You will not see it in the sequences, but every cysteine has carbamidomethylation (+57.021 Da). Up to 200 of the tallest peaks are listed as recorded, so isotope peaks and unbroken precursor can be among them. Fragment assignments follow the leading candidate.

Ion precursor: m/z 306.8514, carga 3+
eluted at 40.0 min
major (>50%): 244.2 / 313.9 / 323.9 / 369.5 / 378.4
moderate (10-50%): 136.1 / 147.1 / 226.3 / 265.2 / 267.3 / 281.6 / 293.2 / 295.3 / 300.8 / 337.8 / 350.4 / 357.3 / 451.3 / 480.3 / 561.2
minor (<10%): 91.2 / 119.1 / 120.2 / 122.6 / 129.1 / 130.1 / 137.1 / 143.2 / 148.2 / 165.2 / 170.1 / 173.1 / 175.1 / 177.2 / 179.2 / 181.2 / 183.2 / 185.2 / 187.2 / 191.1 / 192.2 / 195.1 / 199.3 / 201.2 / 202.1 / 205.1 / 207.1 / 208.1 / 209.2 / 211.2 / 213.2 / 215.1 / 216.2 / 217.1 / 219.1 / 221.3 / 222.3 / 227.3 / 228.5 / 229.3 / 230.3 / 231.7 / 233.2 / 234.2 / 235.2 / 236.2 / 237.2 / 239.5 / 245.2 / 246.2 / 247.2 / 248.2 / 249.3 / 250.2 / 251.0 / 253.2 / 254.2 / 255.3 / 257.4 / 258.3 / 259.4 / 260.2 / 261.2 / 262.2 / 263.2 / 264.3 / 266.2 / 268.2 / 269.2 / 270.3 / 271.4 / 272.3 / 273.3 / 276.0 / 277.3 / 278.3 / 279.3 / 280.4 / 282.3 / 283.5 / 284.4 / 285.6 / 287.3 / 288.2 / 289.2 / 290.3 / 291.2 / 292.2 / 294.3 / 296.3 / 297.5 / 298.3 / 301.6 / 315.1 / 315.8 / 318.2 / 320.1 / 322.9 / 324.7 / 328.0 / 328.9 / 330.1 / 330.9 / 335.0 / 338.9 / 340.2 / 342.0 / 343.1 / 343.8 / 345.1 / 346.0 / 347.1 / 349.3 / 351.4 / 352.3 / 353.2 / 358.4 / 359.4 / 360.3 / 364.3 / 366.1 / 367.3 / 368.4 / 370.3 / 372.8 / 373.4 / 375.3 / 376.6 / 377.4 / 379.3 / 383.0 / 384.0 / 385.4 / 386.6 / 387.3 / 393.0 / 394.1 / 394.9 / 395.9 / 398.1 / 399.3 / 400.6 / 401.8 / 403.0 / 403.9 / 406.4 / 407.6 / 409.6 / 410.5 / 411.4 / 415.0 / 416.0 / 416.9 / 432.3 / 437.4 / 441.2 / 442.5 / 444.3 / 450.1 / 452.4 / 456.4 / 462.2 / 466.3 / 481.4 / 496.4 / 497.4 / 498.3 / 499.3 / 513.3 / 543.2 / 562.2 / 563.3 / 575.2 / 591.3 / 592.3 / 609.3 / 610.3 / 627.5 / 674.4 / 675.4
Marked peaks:
- y1-H2O, 129.1
- immonium Y, 136.1
- y1, 147.1
- a2, 265.2
- b4++, 281.6
- b2, 293.2
- y5++, 313.9
- y3, 357.3
- y3 isotope, 358.4
- y6-H2O++, 369.5
- y6++ or a3, 378.4
Best match: YEIRPLK
Confidence in the match: 98%
Modified residues: none | Elemental formula: C43H71N11O11 | Theoretical neutral mass: 917.5335 Da | Mass error: -1.2 ppm | Cleavages seen: 3 of 6 | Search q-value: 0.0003 | Residues the ladder does not order: Y1-E2, I3-R4, P5-L6

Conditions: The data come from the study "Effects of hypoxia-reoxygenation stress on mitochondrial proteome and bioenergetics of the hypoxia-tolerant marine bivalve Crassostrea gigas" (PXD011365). The origin of the sample is Magallana gigas. Sample details: material: gill mitochondria; extract: phosphoprotein-enriched mitochondrial proteins. Peptides were generated by digestion with trypsin. Fragmentation method: CID. MS2 resolution: low (0.5 m/z tolerance).